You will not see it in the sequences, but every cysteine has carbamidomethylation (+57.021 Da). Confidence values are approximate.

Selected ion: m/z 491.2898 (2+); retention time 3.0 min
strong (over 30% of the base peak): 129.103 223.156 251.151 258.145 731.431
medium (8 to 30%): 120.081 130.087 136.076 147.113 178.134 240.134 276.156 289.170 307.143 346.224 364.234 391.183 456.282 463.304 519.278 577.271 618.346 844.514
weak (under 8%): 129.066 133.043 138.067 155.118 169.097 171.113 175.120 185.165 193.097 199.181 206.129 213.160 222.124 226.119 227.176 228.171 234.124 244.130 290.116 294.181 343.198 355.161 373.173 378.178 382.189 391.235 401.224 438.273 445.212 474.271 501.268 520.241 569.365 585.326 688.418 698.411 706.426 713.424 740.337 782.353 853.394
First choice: HIIVKDEK 0.99
Modified residues: none
Theoretical neutral mass: 980.5655 Da
Explained intensity: 72%
Observed mass: 980.565 Da
Order not fixed by the main ion series: none
Fragment matches:
223.156  a2
129.103  y1-H2O
251.151  b2
731.431  y6
258.145  y2-H2O
276.156  y2
346.224  b3-H2O
147.113  y1
130.087  y1-NH3
364.234  b3
519.278  y4
391.183  y3
844.514  y7
456.282  int IVKD
618.346  y5
463.304  b4
706.426  b6
373.173  y3-H2O
228.171  int VK
227.176  int II
688.418  b6-H2O
501.268  y4-H2O
185.165  int IV-CO
343.198  int VKD
213.160  int IV
199.181  int II-CO
713.424  y6-H2O
244.130  int KD

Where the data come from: Conditions of this sample: organism: Clostridium kluyveri-dominated enrichment culture; material: cell pellet; medium: mineral medium. Proteolysis: trypsin. Instrument used: Q Exactive. Fragmentation used: HCD.